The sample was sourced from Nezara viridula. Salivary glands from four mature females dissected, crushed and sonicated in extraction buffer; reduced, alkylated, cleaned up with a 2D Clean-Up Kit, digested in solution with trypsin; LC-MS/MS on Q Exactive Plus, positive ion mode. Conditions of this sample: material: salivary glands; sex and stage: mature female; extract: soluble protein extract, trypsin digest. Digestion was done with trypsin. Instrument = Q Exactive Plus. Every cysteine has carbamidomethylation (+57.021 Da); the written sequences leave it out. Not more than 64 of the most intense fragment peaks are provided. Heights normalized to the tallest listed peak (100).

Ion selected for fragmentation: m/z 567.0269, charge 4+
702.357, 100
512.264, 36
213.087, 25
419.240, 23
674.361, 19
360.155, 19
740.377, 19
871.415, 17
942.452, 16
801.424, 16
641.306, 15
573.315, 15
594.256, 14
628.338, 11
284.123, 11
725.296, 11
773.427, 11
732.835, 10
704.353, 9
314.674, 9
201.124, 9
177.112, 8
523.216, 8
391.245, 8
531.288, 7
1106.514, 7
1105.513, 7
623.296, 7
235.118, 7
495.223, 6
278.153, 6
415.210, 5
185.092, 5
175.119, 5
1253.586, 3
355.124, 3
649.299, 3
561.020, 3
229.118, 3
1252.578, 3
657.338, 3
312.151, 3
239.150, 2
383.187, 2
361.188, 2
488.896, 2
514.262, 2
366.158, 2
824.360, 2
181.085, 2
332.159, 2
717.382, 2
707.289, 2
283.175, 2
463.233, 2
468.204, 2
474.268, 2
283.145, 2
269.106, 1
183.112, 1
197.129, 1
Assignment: RYVPGEVPDFYAMVEPHMK, high
PTMs: none
Precursor mass error: +1.2 ppm
Matched intensity: 83%
Backbone bonds with an ion: 13 of 18
Measured neutral mass: 2264.078 Da
Order not fixed by the main ion series: R1-V3, P4-G5, P8-D9, M18-K19
Identified fragments:
PD-CO internal: 185.092
VP internal: 197.129
EV-CO internal: 201.124
PD internal: 213.087
EV internal: 229.118
PH internal: 235.118
HM internal: 269.106
y(2): 278.153
PGE internal: 284.123
y(5)-H2O²⁺: 312.151
PDF internal: 360.155
PHM internal: 366.158
a(3): 391.245
y(3): 415.210
b(3): 419.240
y(12)³⁺: 488.896
y(4): 512.264
PDFY internal: 523.216
b(5): 573.315
PDFYA internal: 594.256
y(5)-H2O: 623.296
y(5): 641.306
a(6): 674.361
b(6): 702.357
PDFYAM internal: 725.296
y(12)²⁺: 732.835
y(6): 740.377
a(7): 773.427
b(7): 801.424
y(7): 871.415
y(8): 942.452
y(9): 1105.513
y(9)+i: 1106.514
y(10): 1252.578
y(10)+i: 1253.586